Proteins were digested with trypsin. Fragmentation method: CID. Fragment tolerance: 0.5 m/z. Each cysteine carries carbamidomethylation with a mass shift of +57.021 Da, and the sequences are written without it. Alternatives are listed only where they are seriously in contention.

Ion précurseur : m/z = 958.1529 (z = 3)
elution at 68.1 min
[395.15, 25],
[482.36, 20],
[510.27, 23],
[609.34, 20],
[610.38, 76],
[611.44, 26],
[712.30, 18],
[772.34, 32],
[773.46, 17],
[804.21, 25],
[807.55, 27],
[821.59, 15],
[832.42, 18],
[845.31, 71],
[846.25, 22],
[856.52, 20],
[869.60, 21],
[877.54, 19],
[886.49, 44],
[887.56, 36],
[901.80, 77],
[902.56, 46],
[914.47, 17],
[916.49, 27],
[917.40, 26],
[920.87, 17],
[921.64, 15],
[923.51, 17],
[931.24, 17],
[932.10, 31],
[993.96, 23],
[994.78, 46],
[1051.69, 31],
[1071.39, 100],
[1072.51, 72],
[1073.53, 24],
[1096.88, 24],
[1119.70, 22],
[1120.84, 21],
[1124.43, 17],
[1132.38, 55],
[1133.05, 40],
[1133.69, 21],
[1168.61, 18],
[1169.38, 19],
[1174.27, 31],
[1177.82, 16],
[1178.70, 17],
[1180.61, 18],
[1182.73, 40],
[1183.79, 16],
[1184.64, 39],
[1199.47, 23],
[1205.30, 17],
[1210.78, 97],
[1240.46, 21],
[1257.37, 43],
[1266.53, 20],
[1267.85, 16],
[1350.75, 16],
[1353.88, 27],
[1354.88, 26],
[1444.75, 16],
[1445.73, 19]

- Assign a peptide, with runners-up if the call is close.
  RVILQPLEGIM[+15.9949]GSDYINANYVDGYR, probability 98%

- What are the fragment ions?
  395.15 = y3, 510.27 = y4, 609.34 = y5, 772.34 = y6, 886.49 = y7, 1071.39 = y9, 1184.64 = y10, 804.21 = y14 2+, 877.54 = y15 2+, 482.36 = b4, 610.38 = b5, 1119.70 = b10, 1266.53 = b11, 845.31 = b15 2+, 901.80 = b16 2+, 993.96 = b18 2+, 1133.05 = b20 2+, 611.44 = b5 13C, 773.46 = y6 13C, 1072.51 = y9 13C